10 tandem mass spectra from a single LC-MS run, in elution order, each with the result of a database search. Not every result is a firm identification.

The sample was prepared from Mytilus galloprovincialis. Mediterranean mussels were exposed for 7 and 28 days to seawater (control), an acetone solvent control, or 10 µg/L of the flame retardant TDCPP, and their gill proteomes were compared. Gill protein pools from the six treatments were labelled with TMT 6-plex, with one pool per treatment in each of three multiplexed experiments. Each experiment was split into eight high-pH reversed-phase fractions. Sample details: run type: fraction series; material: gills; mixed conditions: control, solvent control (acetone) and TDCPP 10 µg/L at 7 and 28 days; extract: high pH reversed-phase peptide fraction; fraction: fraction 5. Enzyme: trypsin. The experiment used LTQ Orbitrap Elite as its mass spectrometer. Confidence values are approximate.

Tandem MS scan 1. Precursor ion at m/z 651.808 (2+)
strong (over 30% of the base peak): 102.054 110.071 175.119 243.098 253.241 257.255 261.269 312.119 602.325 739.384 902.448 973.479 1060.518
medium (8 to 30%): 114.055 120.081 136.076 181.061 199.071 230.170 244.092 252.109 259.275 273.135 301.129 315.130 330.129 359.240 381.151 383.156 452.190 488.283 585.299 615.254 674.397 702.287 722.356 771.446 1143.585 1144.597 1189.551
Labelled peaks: 739.384 -> y6, 602.325 -> y5, 110.071 -> imm H, 902.448 -> y7, 312.119 -> b3-H2O, 973.479 -> y8, 1060.518 -> y9, 175.119 -> y1, 243.098 -> b2, 102.054 -> imm E, 136.076 -> imm Y, 359.240 -> y3, 114.055 -> b1, 301.129 -> YH internal, 252.109 -> HN internal, 330.129 -> b3, 383.156 -> b4-H2O, 315.130 -> NEA internal, 488.283 -> y4, 585.299 -> y5-NH3, 722.356 -> y6-NH3, 1189.551 -> y10, 273.135 -> YH-CO internal, 452.190 -> HNEA internal, 381.151 -> HNE internal, 244.092 -> NE internal
Suggested sequence: [+42.0106]-AESAYHNEALR (very high)
Elemental formula: C55H83N17O20 | Calculated mass: 1301.6000 Da | Intensity explained: 74% | Cleavages seen: 9 of 10 | Protein match: Uncharacterized protein (MGAL_10B055846, A0A8B6FNK9) | Protein's organism: Mytilus galloprovincialis

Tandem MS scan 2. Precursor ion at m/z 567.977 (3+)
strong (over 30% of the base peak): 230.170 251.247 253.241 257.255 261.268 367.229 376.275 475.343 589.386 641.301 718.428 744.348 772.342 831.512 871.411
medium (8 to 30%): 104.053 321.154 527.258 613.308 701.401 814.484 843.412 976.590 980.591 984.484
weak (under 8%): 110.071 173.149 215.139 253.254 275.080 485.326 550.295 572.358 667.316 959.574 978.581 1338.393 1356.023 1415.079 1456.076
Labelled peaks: 641.301 -> b3, 376.275 -> y1, 772.342 -> b4, 589.386 -> y3, 230.170 -> intact tag, 718.428 -> y4, 744.348 -> a4, 831.512 -> y5, 871.411 -> b5, 475.343 -> y2, 367.229 -> b1, 527.258 -> b2, 843.412 -> a5, 104.053 -> imm M, 613.308 -> a3, 701.401 -> y4-NH3, 321.154 -> b3^2+, 814.484 -> y5-NH3, 984.484 -> b6, 572.358 -> y3-NH3, 275.080 -> C[+57.0215]N internal, 110.071 -> imm H
Suggested sequence: [+229.1629]-HC[+57.0215]NMVLENVK[+229.1629] (very high)
Elemental formula: C67[13C]8H126N18[15N]2O20S2 | Calculated mass: 1700.9108 Da | Intensity explained: 64% | Cleavages seen: 9 of 9

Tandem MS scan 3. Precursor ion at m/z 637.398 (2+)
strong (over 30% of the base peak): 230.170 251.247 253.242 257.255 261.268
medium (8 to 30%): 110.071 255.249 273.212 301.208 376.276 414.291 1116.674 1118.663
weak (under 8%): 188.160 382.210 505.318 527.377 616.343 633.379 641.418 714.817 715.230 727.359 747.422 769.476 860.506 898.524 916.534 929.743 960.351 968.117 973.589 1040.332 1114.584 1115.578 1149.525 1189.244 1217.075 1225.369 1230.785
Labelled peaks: 230.170 -> intact tag, 414.291 -> b2, 376.276 -> y1, 301.208 -> b1, 273.212 -> a1, 860.506 -> y5, 505.318 -> y2, 641.418 -> b4, 769.476 -> b5, 973.589 -> y6, 527.377 -> b3, 633.379 -> y3, 747.422 -> y4, 898.524 -> b6
Suggested sequence: [+229.1629]-ALLNQEK[+229.1629] (low) or [+229.1629]-AILNQEK[+229.1629] (low)
The sequence fits with Ile and with Leu.

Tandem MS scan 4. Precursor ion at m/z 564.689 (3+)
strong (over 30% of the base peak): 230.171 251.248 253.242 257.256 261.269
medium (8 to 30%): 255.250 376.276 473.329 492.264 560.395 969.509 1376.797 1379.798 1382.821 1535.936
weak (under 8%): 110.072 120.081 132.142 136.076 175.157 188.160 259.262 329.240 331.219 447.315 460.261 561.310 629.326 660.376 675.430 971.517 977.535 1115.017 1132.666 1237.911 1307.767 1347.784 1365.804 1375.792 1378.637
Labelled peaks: 230.171 -> intact tag, 376.276 -> y1, 560.395 -> y3, 460.261 -> b2, 447.315 -> y2, 675.430 -> y4, 660.376 -> b4, 331.219 -> b1, 561.310 -> b3, 1132.666 -> b6
Suggested sequence: [+229.1629]-TETVK[+229.1629]DLAK[+229.1629] (high)
Elemental formula: C67[13C]12H137N14[15N]3O22 | Calculated mass: 1691.0438 Da | Intensity explained: 15% | Cleavages seen: 8 of 8

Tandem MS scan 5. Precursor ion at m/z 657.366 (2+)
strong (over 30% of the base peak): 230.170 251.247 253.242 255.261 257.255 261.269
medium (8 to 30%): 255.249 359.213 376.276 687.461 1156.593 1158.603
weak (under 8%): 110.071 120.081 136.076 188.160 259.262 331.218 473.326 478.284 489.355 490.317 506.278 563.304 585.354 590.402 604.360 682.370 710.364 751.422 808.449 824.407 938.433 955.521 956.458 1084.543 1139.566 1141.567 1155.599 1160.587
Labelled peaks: 230.170 -> intact tag, 376.276 -> y1, 359.213 -> b1, 331.218 -> a1, 955.521 -> y6, 604.360 -> y3, 682.370 -> a4, 808.449 -> y5, 563.304 -> b3, 710.364 -> b4, 824.407 -> b5, 506.278 -> b2, 120.081 -> imm F, 478.284 -> a2, 751.422 -> y4, 490.317 -> y2
Suggested sequence: [+229.1629]-EFGFNNK[+229.1629] (high)
Elemental formula: C55[13C]8H94N12[15N]2O16 | Calculated mass: 1312.7181 Da | Intensity explained: 22% | Cleavages seen: 6 of 6 | Protein match: Uncharacterized protein (MGAL_10B022556, A0A8B6GDC8) | Protein's organism: Mytilus galloprovincialis

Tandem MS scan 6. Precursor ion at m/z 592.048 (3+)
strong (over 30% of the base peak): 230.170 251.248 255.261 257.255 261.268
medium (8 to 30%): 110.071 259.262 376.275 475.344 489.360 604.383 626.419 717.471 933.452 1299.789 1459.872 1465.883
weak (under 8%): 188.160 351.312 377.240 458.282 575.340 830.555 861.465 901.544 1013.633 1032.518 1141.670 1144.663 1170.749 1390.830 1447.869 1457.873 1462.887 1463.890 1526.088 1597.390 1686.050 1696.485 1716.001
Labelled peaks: 230.170 -> intact tag, 376.275 -> y1, 717.471 -> y4, 475.344 -> y2, 604.383 -> y3, 1299.789 -> b7, 458.282 -> b2, 830.555 -> y5, 1170.749 -> b6
Suggested sequence: [+229.1629]-IDK[+229.1629]ELLEVK[+229.1629] (high)
Elemental formula: C73[13C]12H147N14[15N]3O22 | Calculated mass: 1773.1220 Da | Intensity explained: 21% | Cleavages seen: 6 of 8

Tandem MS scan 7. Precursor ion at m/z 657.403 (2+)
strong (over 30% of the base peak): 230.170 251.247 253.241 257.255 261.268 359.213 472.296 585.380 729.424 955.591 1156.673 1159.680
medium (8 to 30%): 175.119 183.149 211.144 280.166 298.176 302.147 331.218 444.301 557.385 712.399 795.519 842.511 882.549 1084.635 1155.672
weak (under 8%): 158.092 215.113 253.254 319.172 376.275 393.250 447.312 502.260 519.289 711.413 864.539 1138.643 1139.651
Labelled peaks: 729.424 -> y7, 585.380 -> b3, 359.213 -> b1, 472.296 -> b2, 955.591 -> y9, 230.170 -> intact tag, 842.511 -> y8, 712.399 -> y7-NH3, 175.119 -> y1, 331.218 -> a1, 298.176 -> PIS internal, 444.301 -> a2, 795.519 -> b5, 882.549 -> b6, 280.166 -> PIS-H2O internal, 302.147 -> y3-NH3, 211.144 -> IP internal, 183.149 -> IP-CO internal, 557.385 -> a3, 158.092 -> y1-NH3, 864.539 -> b6-H2O, 319.172 -> y3, 519.289 -> y5, 215.113 -> y2-NH3, 502.260 -> y5-NH3, 711.413 -> y7-H2O
Suggested sequence: [+229.1629]-EIIPISISGR (very high)
Elemental formula: C56[13C]4H105N14[15N]O17 | Calculated mass: 1312.7917 Da | Intensity explained: 53% | Cleavages seen: 7 of 9 | Protein match: Acetyl-CoA C-acetyltransferase (MGAL_10B085894, A0A8B6F6X0) | Protein's organism: Mytilus galloprovincialis

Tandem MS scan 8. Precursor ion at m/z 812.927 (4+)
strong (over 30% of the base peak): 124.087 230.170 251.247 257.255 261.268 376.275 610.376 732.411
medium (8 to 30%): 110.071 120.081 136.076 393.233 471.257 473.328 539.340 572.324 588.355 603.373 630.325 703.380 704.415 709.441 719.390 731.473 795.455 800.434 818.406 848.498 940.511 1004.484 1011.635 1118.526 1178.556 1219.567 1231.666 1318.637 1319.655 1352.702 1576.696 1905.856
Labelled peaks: 230.170 -> intact tag, 610.376 -> y3, 376.275 -> y1, 572.324 -> b3, 120.081 -> imm F, 1178.556 -> b8, 795.455 -> y6, 719.390 -> b4, 136.076 -> imm Y
Suggested sequence: [+229.1629]-DINFTDQDPYQK[+229.1629]PYAQAGGASFK[+229.1629] (high)
Elemental formula: C139[13C]12H225N32[15N]3O44 | Calculated mass: 3247.6758 Da | Intensity explained: 27% | Cleavages seen: 6 of 22 | Protein match: Protocadherin Fat 4 (MGAL_10B034326, A0A8B6E396) | Protein's organism: Mytilus galloprovincialis

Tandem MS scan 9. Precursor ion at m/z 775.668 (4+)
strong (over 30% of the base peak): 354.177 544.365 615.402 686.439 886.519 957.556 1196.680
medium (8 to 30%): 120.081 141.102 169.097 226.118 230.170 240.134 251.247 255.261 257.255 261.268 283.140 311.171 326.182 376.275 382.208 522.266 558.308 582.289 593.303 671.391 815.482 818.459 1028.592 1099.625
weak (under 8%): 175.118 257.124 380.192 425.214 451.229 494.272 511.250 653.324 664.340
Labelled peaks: 230.170 -> intact tag, 120.081 -> imm F, 671.391 -> b4, 818.459 -> b5, 558.308 -> b3, 175.118 -> y1
Suggested sequence: [+229.1629]-QEAIFFVAGTSRDEVEK[+229.1629]SPFVER (low)

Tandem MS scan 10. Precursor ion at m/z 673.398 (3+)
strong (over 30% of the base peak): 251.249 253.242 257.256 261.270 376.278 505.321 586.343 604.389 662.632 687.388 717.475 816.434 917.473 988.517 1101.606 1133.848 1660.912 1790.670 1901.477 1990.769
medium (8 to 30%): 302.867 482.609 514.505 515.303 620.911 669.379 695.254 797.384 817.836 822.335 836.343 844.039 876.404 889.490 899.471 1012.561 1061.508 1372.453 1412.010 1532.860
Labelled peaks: 604.389 -> y3, 988.517 -> b8, 816.434 -> b6, 917.473 -> b7, 505.321 -> y2, 376.278 -> y1, 687.388 -> b5, 717.475 -> y4, 586.343 -> b4, 1101.606 -> b9, 899.471 -> b7-H2O, 515.303 -> b3, 669.379 -> b5-H2O, 889.490 -> a7
Suggested sequence: [+229.1629]-VGEATETALTVLVEK[+229.1629] (very high)
Elemental formula: C84[13C]8H158N18[15N]2O29 | Calculated mass: 2017.1713 Da | Intensity explained: 45% | Cleavages seen: 11 of 14 | Protein match: Calcium-transporting ATPase (MGAL_10B034809, A0A8B6G4E0) | Protein's organism: Mytilus galloprovincialis